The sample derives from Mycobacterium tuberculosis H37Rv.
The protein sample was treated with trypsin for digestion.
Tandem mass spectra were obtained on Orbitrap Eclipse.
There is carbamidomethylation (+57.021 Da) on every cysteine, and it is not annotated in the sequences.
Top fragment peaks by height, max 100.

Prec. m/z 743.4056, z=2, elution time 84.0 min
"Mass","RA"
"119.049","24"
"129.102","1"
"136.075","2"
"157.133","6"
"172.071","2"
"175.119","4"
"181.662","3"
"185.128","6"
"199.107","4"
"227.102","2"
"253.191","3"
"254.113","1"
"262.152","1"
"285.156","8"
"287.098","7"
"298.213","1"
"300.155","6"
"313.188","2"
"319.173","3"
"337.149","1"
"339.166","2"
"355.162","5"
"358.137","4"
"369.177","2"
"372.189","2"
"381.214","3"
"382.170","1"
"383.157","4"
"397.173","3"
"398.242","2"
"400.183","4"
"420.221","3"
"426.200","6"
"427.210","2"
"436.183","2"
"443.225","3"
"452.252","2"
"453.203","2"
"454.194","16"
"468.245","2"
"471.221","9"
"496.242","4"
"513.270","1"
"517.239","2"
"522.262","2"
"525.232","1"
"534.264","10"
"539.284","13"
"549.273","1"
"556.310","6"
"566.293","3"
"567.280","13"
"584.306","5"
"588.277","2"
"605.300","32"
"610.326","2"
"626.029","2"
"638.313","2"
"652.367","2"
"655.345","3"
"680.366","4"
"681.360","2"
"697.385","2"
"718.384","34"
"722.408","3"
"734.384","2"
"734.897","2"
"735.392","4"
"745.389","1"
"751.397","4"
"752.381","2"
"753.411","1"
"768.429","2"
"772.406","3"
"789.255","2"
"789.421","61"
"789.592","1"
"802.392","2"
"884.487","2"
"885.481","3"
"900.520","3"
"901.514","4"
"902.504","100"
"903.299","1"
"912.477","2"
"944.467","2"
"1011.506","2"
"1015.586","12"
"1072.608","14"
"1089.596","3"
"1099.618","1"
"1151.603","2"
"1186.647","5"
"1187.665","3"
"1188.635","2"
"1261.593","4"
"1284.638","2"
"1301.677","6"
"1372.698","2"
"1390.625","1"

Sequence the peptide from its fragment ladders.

Precursor neutral mass is 1484.797 Da (m/z 743.4056, charge state 2+).

Beginning at water plus a proton (19.018), read the y ions from the C-terminus:
y1 175.119: +156.101 = R
y2 262.152: +87.033 = S
y3 319.173: +57.021 = G
y4 420.221: +101.048 = T
y5 534.264: +114.043 = N
y6 605.300: +71.036 = A
y7 718.384: +113.084 = L/I
y8 789.421: +71.037 = A
y9 902.504: +113.083 = L/I
y10 1015.586: +113.082 = L/I
y11 1072.608: +57.022 = G
y12 1186.647: +114.039 = N
y13 1301.677: +115.030 = D
y14 1372.698: +71.021 = A
From: last y ion; to: whole peptide (MH+); difference: 113.11 = L/I

The b ions, taken from the N-terminus, build up from a proton (1.007):
b2 185.128: +184.121 = possibly A + L/I (order not shown)
b3 300.155: +115.027 = D
b5 471.221: +171.066 = possibly G + N (order not shown)
b6 584.306: +113.085 = L/I
b7 697.385: +113.079 = L/I
b8 768.429: +71.044 = A

Sequence matched: LADNGILAIANTGSR (theoretical mass 1484.795 Da). Telling L from I takes more than these masses.

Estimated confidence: confident, 99%
Fragment matches:
175.119 y(1)
262.152 y(2)
319.173 y(3)
420.221 y(4)
534.264 y(5)
605.300 y(6)
718.384 y(7)
789.421 y(8)
902.504 y(9)
1015.586 y(10)
1072.608 y(11)
1186.647 y(12)
1301.677 y(13)
1372.698 y(14)
185.128 b(2)
300.155 b(3)
471.221 b(5)
584.306 b(6)
697.385 b(7)
768.429 b(8)
517.239 y(5)-NH3
588.277 y(6)-NH3
772.406 y(8)-NH3
884.487 y(9)-H2O
885.481 y(9)-NH3
1284.638 y(13)-NH3
397.173 b(4)-NH3
453.203 b(5)-H2O
454.194 b(5)-NH3
566.293 b(6)-H2O
567.280 b(6)-NH3
680.366 b(7)-NH3
751.397 b(8)-NH3
157.133 a(2)
443.225 a(5)
556.310 a(6)
734.897 p-NH3++
172.071 int NG
285.156 int NGI
287.098 int DNG
298.213 int ILA
358.137 int ADNG
398.242 int NGIL
400.183 int DNGI